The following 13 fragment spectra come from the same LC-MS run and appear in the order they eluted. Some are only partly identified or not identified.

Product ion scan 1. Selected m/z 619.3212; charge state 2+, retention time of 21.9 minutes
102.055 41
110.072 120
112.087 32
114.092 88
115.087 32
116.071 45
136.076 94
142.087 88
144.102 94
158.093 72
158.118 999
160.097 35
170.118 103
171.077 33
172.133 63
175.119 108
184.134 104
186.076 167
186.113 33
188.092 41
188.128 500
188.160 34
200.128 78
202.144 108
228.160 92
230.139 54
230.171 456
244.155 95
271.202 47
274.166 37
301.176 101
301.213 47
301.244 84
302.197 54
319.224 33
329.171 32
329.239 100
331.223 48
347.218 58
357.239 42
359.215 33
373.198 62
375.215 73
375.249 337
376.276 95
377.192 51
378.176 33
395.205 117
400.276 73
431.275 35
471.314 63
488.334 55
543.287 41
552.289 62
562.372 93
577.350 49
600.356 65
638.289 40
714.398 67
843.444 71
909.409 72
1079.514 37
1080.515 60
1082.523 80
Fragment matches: y1 +R at 175.119, y3 +YG at 395.205, y5 +NQ[Deamidated] at 638.289, y8 +AAE at 909.409, b1 +[TMT6plex]-V at 329.239, b2 +A at 400.276, b3 +A at 471.314, b4 +E at 600.356, b5 +N at 714.398, b6 +Q[Deamidated] at 843.444, y1-NH3 at 158.093, y3-H2O at 377.192, y3-NH3 at 378.176, a1 at 301.244, immonium E at 102.055, immonium R-NH3 at 112.087, immonium Y at 136.076, intact tag at 230.171
Proposed sequence: [TMT6plex]-VAAENQ[Deamidated]YGR
Conf.: probable, 95%
Next best: none close
Calculated mass: 1236.6302 Da; Cleavages seen: 7 of 8; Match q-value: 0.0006; Order taken from the database: Y7-G8

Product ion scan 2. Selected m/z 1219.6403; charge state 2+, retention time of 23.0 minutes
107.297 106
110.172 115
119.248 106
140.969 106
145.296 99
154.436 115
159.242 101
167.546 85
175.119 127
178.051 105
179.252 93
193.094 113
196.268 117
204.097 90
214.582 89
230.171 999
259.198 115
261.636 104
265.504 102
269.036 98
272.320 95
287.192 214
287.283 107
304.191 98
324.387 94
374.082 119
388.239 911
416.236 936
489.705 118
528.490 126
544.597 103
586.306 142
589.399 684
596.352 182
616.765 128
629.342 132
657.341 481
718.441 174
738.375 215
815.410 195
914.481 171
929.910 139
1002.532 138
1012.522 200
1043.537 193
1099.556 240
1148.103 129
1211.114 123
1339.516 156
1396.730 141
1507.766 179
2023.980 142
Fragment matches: y1 +R at 175.119, y3 +GK[TMT6plex] at 589.399, y4 +E at 718.441, y12 at 1396.730, b1 +[TMT6plex]-G at 287.192, b2 +E at 416.236, b4 +P[Oxidation]G at 586.306, b5 +A at 657.341, b7 +TG at 815.410, b8 +V at 914.481, b10 +QG at 1099.556, y13-NH3 at 1507.766, a1 at 259.198, a2 at 388.239, a5 at 629.342, intact tag at 230.171
Proposed sequence: [TMT6plex]-GEP[Oxidation]GATGVQGPP[Oxidation]GPAGEEGK[TMT6plex]R
Conf.: likely, 65%
Next best: none close

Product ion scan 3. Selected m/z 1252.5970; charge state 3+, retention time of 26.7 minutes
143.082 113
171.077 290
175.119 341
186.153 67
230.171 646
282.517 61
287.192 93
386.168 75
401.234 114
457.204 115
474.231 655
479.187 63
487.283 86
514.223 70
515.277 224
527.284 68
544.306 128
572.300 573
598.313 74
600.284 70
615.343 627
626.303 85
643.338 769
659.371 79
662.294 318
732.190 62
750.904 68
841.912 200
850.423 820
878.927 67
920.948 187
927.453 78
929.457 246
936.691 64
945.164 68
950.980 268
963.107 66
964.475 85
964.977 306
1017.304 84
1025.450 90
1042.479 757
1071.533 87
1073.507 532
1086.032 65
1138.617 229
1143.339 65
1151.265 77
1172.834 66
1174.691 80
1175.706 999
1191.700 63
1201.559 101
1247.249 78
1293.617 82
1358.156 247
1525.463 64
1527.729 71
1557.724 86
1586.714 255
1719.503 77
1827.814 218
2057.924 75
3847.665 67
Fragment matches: y1 +R at 175.119, y4 +P[Oxidation]GE at 474.231, y6 +GM at 662.294, y10 at 1073.507, y12 +GA at 1201.559, y16 at 1586.714, y19 +P[Oxidation]GA at 1827.814, y25++ at 1293.617, b1 +[TMT6plex]-G at 287.192, b2 +N at 401.234, b3 +N at 515.277, b4 +G at 572.300, b5 +A at 643.338, b8 +P[Oxidation]GN at 927.453, b9 +D at 1042.479, b14++ at 850.423, b16++ +TG at 929.457, b17++ +A at 964.977, y4-NH3 at 457.204, b5-NH3 at 626.303, b9-NH3 at 1025.450, b14-NH3++ at 841.912, b16-NH3++ at 920.948, a3 at 487.283, a4 at 544.306, a5 at 615.343, int P[Oxidation]G-CO at 143.082, int P[Oxidation]G at 171.077, int P[Oxidation]GSQ at 386.168, int P[Oxidation]GSQGA at 514.223, int P[Oxidation]GLQGM at 600.284, intact tag at 230.171
Proposed sequence: [TMT6plex]-GNNGAP[Oxidation]GNDGAK[TMT6plex]GDTGAP[Oxidation]GAP[Oxidation]GSQGAP[Oxidation]GLQGMP[Oxidation]GER
Conf.: possible, 40%
Next best: none close

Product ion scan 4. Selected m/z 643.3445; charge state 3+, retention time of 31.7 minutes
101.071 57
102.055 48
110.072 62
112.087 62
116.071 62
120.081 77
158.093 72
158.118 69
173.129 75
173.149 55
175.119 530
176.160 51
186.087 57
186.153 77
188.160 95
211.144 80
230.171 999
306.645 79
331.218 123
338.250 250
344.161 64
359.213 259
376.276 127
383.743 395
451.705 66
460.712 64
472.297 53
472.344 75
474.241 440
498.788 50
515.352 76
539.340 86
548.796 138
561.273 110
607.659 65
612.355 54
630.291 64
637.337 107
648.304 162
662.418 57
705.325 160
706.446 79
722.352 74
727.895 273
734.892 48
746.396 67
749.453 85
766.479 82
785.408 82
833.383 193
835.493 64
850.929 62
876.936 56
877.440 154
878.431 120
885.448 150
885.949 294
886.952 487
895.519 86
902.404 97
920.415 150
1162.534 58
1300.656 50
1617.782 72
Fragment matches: y1 +R at 175.119, y4 +SFK[TMT6plex] at 766.479, y4++ at 383.743, y5 +E at 895.519, y8++ +QSL at 612.355, y11++ +SSG at 727.895, y12++ +D at 785.408, b1 +[TMT6plex]-Q[Deamidated] at 359.213, b2 +D at 474.241, b3 +S at 561.273, b4 +S at 648.304, b5 +G at 705.325, b6 +Q at 833.383, b7 +S at 920.415, b9 +LE at 1162.534, y1-NH3 at 158.093, y2-NH3 at 515.352, y3-NH3 at 662.418, y4-NH3 at 749.453, b4-H2O at 630.291, b7-H2O at 902.404, a1 at 331.218, parent-H2O+++ at 637.337, int GQ at 186.087, immonium Q at 101.071, immonium E at 102.055, immonium R-NH3 at 112.087, immonium F at 120.081, intact tag at 230.171
Proposed sequence: [TMT6plex]-Q[Deamidated]DSSGQSLESFK[TMT6plex]R
Conf.: confident, 99%
Next best: none close
Calculated mass: 1927.0053 Da; Cleavages seen: 10 of 12; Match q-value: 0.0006; Order taken from the database: S10-K12

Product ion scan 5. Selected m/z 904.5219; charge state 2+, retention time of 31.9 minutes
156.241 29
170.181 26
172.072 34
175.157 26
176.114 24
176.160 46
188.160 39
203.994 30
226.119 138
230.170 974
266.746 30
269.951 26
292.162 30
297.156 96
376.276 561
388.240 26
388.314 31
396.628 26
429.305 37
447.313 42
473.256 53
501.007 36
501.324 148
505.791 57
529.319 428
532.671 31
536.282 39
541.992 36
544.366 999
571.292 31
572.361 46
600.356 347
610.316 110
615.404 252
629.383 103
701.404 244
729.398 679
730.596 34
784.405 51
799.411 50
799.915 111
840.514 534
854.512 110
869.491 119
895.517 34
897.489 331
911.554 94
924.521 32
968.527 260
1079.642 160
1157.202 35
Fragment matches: y1 +K[TMT6plex] at 376.276, y2 +A at 447.313, y3 +P at 544.366, y4 +A at 615.404, y6 +PQ at 840.514, y7 +A at 911.554, y9 +PA at 1079.642, b2 +[TMT6plex]-AK[Succinyl] at 529.319, b3 +A at 600.356, b4 +E at 729.398, b6 +PA at 897.489, b7 +A at 968.527, y2-H2O at 429.305, a2 at 501.324, a3 at 572.361, a4 at 701.404, a6 at 869.491, parent-H2O++ at 895.517, int PQ at 226.119, int APQ at 297.156, int PAAPQA at 536.282, intact tag at 230.170
Proposed sequence: [TMT6plex]-AK[Succinyl]AEPAAPQAPAK[TMT6plex]
Conf.: probable, 90%
Next best: none close
Calculated mass: 1807.0245 Da; Cleavages seen: 9 of 12; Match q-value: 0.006; Order taken from the database: A1-K2, P5-A6, P8-Q9

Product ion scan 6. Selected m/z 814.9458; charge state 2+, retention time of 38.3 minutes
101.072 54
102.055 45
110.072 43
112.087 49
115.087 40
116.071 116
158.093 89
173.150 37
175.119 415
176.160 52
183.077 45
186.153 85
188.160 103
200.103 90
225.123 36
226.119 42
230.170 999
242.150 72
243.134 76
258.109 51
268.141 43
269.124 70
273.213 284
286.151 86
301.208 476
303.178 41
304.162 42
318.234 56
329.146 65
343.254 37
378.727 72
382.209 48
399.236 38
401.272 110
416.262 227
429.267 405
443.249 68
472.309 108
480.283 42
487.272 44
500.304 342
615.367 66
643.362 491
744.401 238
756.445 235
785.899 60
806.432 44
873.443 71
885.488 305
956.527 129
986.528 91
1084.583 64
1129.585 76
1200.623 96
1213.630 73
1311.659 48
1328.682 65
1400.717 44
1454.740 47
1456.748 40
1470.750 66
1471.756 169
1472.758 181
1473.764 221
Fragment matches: y1 +R at 175.119, y2 +Q at 303.178, y3 +L at 416.262, y6 +AQE at 744.401, y7 +E at 873.443, y8 +L at 986.528, y9 +E[Methyl] at 1129.585, y10 +A at 1200.623, y11 +Q at 1328.682, b1 +[TMT6plex]-A at 301.208, b2 +Q at 429.267, b3 +A at 500.304, b4 +E[Methyl] at 643.362, b5 +L at 756.445, b6 +E at 885.488, b7 +A at 956.527, b8 +Q at 1084.583, b9 +E at 1213.630, y1-NH3 at 158.093, y2-NH3 at 286.151, y3-NH3 at 399.236, y11-NH3 at 1311.659, a1 at 273.213, a2 at 401.272, a3 at 472.309, a4 at 615.367, parent-NH3++ at 806.432, int QA at 200.103, int LE-H2O at 225.123, int LQ at 242.150, int LE at 243.134, int QE at 258.109, int EAQ at 329.146, immonium Q at 101.072, immonium E at 102.055, immonium R-NH3 at 112.087, intact tag at 230.170
Proposed sequence: [TMT6plex]-AQAE[Methyl]LEAQELQR
Conf.: probable, 90%
Next best: none close
Calculated mass: 1627.8732 Da; Cleavages seen: 11 of 11; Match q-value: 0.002; Order taken from the database: none

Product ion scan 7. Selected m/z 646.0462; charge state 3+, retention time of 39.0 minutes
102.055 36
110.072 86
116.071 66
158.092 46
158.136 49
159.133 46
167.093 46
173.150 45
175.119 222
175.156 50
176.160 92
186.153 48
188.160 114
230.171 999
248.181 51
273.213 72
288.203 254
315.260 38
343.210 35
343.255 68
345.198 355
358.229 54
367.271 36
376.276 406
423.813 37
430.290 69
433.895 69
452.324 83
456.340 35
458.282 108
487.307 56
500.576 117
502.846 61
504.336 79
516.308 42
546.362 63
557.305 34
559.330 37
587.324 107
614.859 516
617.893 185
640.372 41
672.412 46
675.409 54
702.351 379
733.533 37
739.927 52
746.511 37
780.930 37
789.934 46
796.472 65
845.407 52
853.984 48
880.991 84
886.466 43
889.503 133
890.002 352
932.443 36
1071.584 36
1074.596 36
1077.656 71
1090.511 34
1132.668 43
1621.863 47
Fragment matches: y1 +K[TMT6plex] at 376.276, y2 +K[TMT6plex] at 733.533, y2++ at 367.271, y3++ +L at 423.813, y4++ +G at 452.324, y5++ +T at 502.846, y6++ +S at 546.362, y7++ +E[Methyl] at 617.893, y8++ +D at 675.409, y9++ +E at 739.927, y10++ +I at 796.472, b1 +[TMT6plex]-D at 345.198, b2 +I at 458.282, b3 +E at 587.324, b4 +D at 702.351, b5 +E[Methyl] at 845.407, b6 +S at 932.443, b8 +TG at 1090.511, b10++ +LK[TMT6plex] at 780.930, a2 at 430.290, a3 at 559.330, parent-NH3+++ at 640.372, immonium E at 102.055, intact tag at 230.171
Proposed sequence: [TMT6plex]-DIEDE[Methyl]STGLK[TMT6plex]K[TMT6plex]
Conf.: probable, 90%
Next best: none close
Calculated mass: 1935.1133 Da; Cleavages seen: 10 of 10; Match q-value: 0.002; Order taken from the database: none

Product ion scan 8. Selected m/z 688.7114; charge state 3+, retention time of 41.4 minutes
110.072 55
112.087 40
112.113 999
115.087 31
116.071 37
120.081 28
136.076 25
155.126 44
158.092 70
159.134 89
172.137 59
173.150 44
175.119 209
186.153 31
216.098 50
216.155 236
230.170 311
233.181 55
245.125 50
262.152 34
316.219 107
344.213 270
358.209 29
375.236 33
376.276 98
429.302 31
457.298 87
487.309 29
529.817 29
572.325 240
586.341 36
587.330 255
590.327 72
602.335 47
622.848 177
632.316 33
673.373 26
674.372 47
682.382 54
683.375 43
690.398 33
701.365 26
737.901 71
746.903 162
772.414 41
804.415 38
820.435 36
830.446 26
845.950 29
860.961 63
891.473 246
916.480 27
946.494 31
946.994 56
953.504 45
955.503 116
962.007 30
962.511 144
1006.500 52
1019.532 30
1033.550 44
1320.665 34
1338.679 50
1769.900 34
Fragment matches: y1 +R at 175.119, y2 +S at 262.152, y3 +L at 375.236, y5 +SQ at 590.327, y7 +MV at 820.435, y8 +A at 891.473, y9 +D at 1006.500, y10++ +K[TMT6plex] at 682.382, b3 +[TMT6plex]-QLD at 586.341, b4 +D at 701.365, b5++ +K[TMT6plex] at 529.817, b6++ +D at 587.330, b7++ +A at 622.848, b9++ +MV at 737.901, y1-NH3 at 158.092, y2-NH3 at 245.125, y3-NH3 at 358.209, y10-H2O++ at 673.373, b10-H2O++ at 772.414, immonium R-NH3 at 112.087, intact tag at 230.170
Proposed sequence: [TMT6plex]-QLDDK[TMT6plex]DAMVSQLSR
Conf.: likely, 75%
Next best: none close

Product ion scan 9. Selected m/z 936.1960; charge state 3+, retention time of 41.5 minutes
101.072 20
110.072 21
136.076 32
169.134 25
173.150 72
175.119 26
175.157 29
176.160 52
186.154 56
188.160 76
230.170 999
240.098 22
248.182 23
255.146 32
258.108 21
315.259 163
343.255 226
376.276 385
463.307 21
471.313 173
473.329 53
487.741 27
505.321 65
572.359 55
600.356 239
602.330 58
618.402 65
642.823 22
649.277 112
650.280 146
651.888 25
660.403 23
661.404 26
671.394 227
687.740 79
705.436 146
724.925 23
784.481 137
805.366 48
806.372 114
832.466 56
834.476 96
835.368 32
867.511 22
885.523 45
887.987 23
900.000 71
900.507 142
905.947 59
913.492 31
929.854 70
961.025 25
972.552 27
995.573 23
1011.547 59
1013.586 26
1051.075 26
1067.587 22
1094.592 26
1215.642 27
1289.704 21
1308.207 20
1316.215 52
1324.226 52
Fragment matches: y1 +K[TMT6plex] at 376.276, y2 +E at 505.321, y3 +L at 618.402, y4 +S at 705.436, y5 +E at 834.476, y7++ +QK[TMT6plex] at 660.403, y8++ +E at 724.925, y10++ +SQ at 832.466, y14++ at 1067.587, b1 +[TMT6plex]-I at 343.255, b2 +Q at 471.313, b3 +E at 600.356, b4 +A at 671.394, b5 +L at 784.481, b6 +T at 885.523, b7 +Q at 1013.586, y7-NH3++ at 651.888, y11-NH3++ at 887.987, y15-NH3++ at 1094.592, b6-H2O at 867.511, b7-H2O at 995.573, a1 at 315.259, a3 at 572.359, parent-NH3+++ at 929.854, int QE-H2O at 240.098, int QE at 258.108, immonium Q at 101.072, intact tag at 230.170
Proposed sequence: [TMT6plex]-IQEALTQQSQEQK[TMT6plex]ESLEK[TMT6plex] via the M+2 peak
Conf.: probable, 90%
Next best: [TMT6plex]-IQEALTQQ[Deamidated]SQEQK[TMT6plex]ESLEK[TMT6plex] via the M+1 peak (unlikely, 5%)
Calculated mass: 2803.5536 Da; Cleavages seen: 15 of 17; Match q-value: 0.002; Order taken from the database: S9-Q10, Q12-K13

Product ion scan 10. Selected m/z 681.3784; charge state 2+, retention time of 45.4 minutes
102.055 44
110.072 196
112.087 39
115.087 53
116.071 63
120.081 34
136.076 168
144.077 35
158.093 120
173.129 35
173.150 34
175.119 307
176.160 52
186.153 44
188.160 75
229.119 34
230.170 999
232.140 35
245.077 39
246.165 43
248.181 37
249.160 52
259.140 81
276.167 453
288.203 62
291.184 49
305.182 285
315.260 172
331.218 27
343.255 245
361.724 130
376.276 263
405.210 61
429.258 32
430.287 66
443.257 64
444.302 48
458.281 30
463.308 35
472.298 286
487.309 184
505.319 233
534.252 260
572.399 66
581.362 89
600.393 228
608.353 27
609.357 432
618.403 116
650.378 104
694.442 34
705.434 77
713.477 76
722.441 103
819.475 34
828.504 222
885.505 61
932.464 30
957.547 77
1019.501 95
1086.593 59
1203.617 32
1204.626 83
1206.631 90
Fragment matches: y1 +R at 175.119, y2 +T at 276.167, y3 +E at 405.210, y4 +E at 534.252, y8 at 932.464, y9 +S at 1019.501, b1 +[TMT6plex]-I at 343.255, b2 +S at 430.287, b3 +G at 487.309, b4 +L at 600.393, b5 +I at 713.477, b6 +D at 828.504, b7 +E at 957.547, b8 +E at 1086.593, y1-NH3 at 158.093, y2-NH3 at 259.140, a1 at 315.260, a4 at 572.399, immonium E at 102.055, immonium R-NH3 at 112.087, intact tag at 230.170
Proposed sequence: [TMT6plex]-ISGLIDEETR
Conf.: likely, 75%
Next best: none close

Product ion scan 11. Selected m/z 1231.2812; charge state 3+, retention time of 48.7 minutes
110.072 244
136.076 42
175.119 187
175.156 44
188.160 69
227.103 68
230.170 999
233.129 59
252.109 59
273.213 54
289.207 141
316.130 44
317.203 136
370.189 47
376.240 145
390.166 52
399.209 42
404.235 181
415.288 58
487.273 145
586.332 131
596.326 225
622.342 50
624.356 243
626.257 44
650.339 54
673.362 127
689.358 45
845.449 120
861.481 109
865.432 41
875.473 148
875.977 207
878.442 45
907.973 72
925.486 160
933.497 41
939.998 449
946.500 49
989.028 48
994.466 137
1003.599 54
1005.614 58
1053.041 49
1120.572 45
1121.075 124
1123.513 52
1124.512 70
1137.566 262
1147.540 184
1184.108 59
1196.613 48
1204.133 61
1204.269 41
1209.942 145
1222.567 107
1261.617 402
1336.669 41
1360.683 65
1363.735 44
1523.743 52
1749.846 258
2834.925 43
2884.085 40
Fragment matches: y1 +R at 175.119, y6 at 586.332, y7 +S at 673.362, y9 +AT at 845.449, y10 +T at 946.500, y12 +PW[Dioxidation] at 1261.617, y13 +V at 1360.683, y14 +Y at 1523.743, y16 +PE at 1749.846, b1 +[TMT6plex]-S at 317.203, b2 +S at 404.235, y11-NH3 at 1147.540, b3-CH4SO at 487.273, b4-CH4SO at 650.339, b6-CH4SO at 865.432, b7-CH4SO at 994.466, b8-CH4SO at 1123.513, a1 at 289.207, a2 at 376.240, parent-CH4SO+++ at 1209.942, int PEY at 390.166, immonium Y at 136.076, intact tag at 230.170, b8-CH4SO isotope at 1124.512
Proposed sequence: [TMT6plex]-SSM[Oxidation]YSQEEVLGK[TMT6plex]EPEYVPW[Dioxidation]TATSGPSGIR
Conf.: possible, 40%
Next best: none close

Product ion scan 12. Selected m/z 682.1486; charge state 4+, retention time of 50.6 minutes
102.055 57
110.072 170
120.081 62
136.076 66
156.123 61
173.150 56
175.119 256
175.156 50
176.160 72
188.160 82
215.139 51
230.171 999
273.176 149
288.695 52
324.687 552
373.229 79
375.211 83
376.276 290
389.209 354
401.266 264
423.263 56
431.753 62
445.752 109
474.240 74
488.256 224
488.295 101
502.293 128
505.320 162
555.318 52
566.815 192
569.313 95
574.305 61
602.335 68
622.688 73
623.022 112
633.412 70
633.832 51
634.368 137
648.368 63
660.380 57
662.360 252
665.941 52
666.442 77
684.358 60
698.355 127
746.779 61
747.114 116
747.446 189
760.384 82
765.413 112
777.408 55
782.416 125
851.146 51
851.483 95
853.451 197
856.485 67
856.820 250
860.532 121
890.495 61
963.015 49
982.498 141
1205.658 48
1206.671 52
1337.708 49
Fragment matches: y1 +K[TMT6plex] at 376.276, y2 +E at 505.320, y3 +E at 634.368, y4 +L at 747.446, y5 +L at 860.532, y7++ +IK[TMT6plex] at 665.941, y12+++ at 746.779, b1 +[TMT6plex]-E[Methyl] at 373.229, b2 +D at 488.256, b3++ +K[TMT6plex] at 423.263, b5++ +YE at 569.313, b6++ +E at 633.832, b7++ +E at 698.355, b9+++ +IK[TMT6plex] at 622.688, b10+++ +L at 660.380, y2-NH3 at 488.295, immonium E at 102.055, immonium Y at 136.076, intact tag at 230.171, b9+++ isotope at 623.022, y7++ isotope at 666.442, y12+++ isotope at 747.114
Proposed sequence: [TMT6plex]-E[Methyl]DK[TMT6plex]YEEEIK[TMT6plex]LLEEK[TMT6plex]
Conf.: probable, 85%
Next best: none close
Calculated mass: 2724.5609 Da; Cleavages seen: 11 of 13; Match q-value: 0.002; Order taken from the database: Y4-E5, I8-K9

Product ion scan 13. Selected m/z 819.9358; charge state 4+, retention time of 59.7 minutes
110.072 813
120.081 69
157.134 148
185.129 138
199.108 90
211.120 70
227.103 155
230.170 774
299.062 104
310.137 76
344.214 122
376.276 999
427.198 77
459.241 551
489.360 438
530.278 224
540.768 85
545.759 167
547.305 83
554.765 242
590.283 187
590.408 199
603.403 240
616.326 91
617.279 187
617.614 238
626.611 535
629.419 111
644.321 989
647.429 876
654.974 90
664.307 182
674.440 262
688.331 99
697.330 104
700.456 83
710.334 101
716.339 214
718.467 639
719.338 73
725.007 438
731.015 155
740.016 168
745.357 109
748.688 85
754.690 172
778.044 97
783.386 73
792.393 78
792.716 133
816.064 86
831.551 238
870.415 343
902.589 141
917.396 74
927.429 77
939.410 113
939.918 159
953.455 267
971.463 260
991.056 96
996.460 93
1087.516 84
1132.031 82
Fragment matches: y1 +K[TMT6plex] at 376.276, y2 +L at 489.360, y3 +T at 590.408, y4 +G at 647.429, y5 +A at 718.467, y6 +I at 831.551, y7 +A at 902.589, y12++ at 700.456, b1 +[TMT6plex]-N at 344.214, b2 +D at 459.241, b3 +A at 530.278, b4 +N at 644.321, b6 +PE at 870.415, b7 +T at 971.463, b8++ +H at 554.765, b9++ +A at 590.283, b15++ at 939.410, y4-H2O at 629.419, b7-H2O at 953.455, b8-H2O++ at 545.759, a4 at 616.326, int AL-CO at 157.134, int AL at 185.129, int PE-CO at 199.108, int PE at 227.103, immonium H at 110.072, immonium F at 120.081, intact tag at 230.170, b15++ isotope at 939.918
Proposed sequence: [TMT6plex]-NDANPETHAFVTSPEIVTALAIAGTLK[TMT6plex] plus a calcium ion in place of two protons (+37.947 Da), site not determined
Conf.: probable, 90%
Next best: none close

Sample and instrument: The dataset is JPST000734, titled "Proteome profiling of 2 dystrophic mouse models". The sample analysed here came from Mus musculus. Sample conditions: strain: C57BL/6 background; material: tibialis anterior muscle; health: mixed: healthy and Duchenne muscular dystrophy models; time: 16 weeks of age; multiplexed genotypes: wild type, mdx, mdx52 (3 mice each); fraction: IEF fraction 52. The proteins underwent trypsin digestion. Fragment spectra were generated by HCD and measured on Q Exactive.